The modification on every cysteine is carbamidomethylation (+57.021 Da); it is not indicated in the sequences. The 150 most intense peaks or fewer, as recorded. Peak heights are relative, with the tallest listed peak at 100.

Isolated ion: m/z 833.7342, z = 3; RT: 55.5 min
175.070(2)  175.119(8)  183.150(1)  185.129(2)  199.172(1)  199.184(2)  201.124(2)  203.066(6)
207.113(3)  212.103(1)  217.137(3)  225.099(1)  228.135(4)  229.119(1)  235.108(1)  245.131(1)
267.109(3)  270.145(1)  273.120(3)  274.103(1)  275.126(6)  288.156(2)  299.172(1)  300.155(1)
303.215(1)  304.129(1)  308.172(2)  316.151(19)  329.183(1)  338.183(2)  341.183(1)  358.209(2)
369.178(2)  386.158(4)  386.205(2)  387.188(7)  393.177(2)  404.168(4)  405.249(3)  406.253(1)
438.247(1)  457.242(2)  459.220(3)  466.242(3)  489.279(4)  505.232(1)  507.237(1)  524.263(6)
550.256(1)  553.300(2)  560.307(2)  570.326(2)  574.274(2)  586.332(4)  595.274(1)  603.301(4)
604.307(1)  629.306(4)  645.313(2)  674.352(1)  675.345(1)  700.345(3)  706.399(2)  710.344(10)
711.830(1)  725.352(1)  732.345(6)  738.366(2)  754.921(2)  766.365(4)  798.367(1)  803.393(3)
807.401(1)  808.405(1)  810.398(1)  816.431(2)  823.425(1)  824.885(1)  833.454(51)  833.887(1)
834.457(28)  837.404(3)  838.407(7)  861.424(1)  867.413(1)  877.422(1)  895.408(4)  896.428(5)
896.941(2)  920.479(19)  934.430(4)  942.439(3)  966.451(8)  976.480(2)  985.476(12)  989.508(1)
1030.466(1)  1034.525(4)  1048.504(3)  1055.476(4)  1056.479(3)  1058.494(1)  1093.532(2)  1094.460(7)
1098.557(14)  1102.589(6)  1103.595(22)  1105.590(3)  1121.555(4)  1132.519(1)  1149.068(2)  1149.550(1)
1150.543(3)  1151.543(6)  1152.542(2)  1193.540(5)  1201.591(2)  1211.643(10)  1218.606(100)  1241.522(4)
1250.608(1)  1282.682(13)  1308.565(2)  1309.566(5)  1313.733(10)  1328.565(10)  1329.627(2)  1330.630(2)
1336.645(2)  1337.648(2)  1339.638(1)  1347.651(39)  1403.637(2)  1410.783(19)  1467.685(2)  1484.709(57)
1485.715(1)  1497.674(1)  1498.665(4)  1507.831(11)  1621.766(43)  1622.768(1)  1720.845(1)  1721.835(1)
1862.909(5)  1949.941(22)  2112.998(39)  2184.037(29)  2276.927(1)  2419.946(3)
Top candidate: SDIAYSAAVHHEPSNPLWWYR
Confidence: very high, 99%
Also possible: -
Molecular formula: C116H159N31O32
Monoisotopic mass: 2498.1767 Da
Intensity explained: 53%
Bonds covered: 18 of 20
Neutral mass: 2498.181 Da
Peak assignments: a2 (175.07); y1 (175.12); int(IA) (185.13); int(DI-28) (201.12); b2 (203.07); int(AY-28) (207.11); int(NP) (212.10); int(DI) (229.12); int(AY) (235.11); int(HE) (267.11); int(HH) (275.13); a3 (288.16); int(DIA) (300.16); int(AVH) (308.17); b3 (316.15); int(SAAV) (329.18); y2 (338.18); b4-18 (369.18); int(HHE-18) (386.16); b4 (387.19); int(AYSA) (393.18); int(HHE) (404.17); y3-17 (507.24); y3 (524.26); b5 (550.26); y4 (710.34); y5 (823.43); y6 (920.48); y7 (1034.53); y8 (1121.56); y19^2 (1149.07); y9 (1218.61); y10-18 (1329.63); y10-18 M+1 (1330.63); y10 (1347.65); y11-17 (1467.69); y11 (1484.71); y11 M+1 (1485.72); y12 (1621.77); y12 M+1 (1622.77); y13 (1720.85); y13 M+1 (1721.84); y15 (1862.91); y16 (1949.94); y17 (2113.00); y18 (2184.04)
Probably co-isolated: SANIALIFYADGEKR [z=2] - b3 (273.12); y2 (303.22); b4 (386.21); b5 (457.24); y4 (489.28); b6 (570.33); y5 (604.31); y6 (675.35); y7 (838.41); y8 (985.48); y9 (1098.56); y10 (1211.64); y11 (1282.68)

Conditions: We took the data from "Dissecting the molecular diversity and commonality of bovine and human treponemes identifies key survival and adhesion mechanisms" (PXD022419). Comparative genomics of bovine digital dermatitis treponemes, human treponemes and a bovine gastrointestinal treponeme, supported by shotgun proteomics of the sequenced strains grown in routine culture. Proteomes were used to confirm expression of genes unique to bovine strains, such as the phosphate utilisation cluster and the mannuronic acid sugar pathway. Recorded for this sample: organism: Treponema phagedenis; material: cell pellet. Proteolytic enzyme: trypsin. Analysis was carried out on Q Exactive.